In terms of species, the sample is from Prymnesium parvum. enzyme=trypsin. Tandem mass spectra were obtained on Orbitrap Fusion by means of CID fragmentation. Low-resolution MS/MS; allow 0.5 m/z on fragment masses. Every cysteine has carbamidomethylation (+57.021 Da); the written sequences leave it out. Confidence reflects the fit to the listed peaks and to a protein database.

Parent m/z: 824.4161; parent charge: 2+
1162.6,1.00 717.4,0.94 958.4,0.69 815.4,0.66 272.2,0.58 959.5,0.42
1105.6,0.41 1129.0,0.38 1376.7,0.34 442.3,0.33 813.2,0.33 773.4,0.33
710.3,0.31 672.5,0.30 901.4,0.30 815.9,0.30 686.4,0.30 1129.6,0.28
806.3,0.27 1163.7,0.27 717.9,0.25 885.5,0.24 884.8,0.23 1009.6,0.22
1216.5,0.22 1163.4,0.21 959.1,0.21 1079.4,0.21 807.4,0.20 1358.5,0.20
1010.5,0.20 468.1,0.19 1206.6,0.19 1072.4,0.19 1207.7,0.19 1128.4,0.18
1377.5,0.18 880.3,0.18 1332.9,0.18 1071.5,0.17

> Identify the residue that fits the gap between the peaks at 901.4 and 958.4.
Spacing 57.0 -> glycine (G), residue mass 57.0.

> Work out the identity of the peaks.
- y2 +PR, 272.2
- y4 +GL, 442.3
- y6 +DE, 686.4
- y7 +S, 773.4
- y8 +Q, 901.4
- y9 +G, 958.4
- y10 +F, 1105.6
- y11 +G, 1162.6
- y13 +GL, 1332.9
- y14 2+ +T, 717.4
- b12, 1206.6
- b14 +GL, 1376.7
- b7-H2O, 672.5
- precursor-H2O 2+, 815.4
- y11 M+1, 1163.4

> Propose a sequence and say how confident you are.
TITGLGFGQSDEGLPR
Estimated confidence: 99%

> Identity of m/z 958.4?
Peak at m/z 958.4, assigned y9: the last 9 residues (GQSDEGLPR), charge 1+.

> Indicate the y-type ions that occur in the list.
y2, y4, y6, y7, y8, y9, y10, y11, y13 and y14.

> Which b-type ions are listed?
b12 and b14.

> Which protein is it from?
Cilia- and flagella-associated protein 251 (AB1Y20_009940, A0AB34K5Z7), residues 503 to 518.